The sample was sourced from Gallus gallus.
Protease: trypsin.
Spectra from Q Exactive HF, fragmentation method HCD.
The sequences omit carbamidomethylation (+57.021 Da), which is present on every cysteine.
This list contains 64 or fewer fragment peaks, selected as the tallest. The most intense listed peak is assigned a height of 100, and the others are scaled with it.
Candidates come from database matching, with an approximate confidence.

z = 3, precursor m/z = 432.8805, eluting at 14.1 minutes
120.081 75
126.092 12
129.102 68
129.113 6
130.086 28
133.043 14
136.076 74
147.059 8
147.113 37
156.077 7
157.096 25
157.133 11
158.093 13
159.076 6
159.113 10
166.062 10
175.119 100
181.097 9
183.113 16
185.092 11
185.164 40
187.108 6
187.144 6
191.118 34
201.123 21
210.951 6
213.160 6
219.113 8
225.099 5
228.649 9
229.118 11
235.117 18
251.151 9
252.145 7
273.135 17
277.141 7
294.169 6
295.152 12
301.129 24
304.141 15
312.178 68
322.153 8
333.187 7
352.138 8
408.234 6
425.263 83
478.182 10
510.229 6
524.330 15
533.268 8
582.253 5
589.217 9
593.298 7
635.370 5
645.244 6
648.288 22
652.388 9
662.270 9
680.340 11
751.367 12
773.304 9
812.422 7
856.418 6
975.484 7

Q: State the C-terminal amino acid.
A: R, arginine.

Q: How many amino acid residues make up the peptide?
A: 10 amino acid residues.

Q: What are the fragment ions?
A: 175.119 = y1 +R, 312.178 = y2 +H, 425.263 = y3 +I, 524.330 = y4 +V, 652.388 = y5 +Q, 812.422 = y6 +C, 975.484 = y7 +Y, 185.092 = b2 +SP, 322.153 = b3 +H, 645.244 = b5 +YC, 773.304 = b6 +Q, 158.093 = y1-17, 294.169 = y2-18, 295.152 = y2-17, 408.234 = y3-17, 304.141 = b3-18, 157.096 = a2, 185.164 = internal VI-28, 213.160 = internal VI, 235.117 = internal PH, 251.151 = internal IH, 273.135 = internal HY-28, 301.129 = internal HY, 589.217 = internal HYCQ, 129.113 = Imm-R, 133.043 = Imm-C(cam), 136.076 = Imm-Y

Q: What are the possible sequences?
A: SPHYCQVIHR [secure]

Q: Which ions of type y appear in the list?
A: y1, y2, y3, y4, y5, y6 and y7.

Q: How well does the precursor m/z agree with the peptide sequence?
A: Referenced to the computed m/z of 432.8804, the error is +0.3 ppm.

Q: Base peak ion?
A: m/z 175.119 represents y1, namely the last residue (R), charge 1+.

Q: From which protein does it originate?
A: Methanethiol oxidase (SELENBP1, A0A8V1ABZ5), residues 35 to 44 (shared; other genes: 1).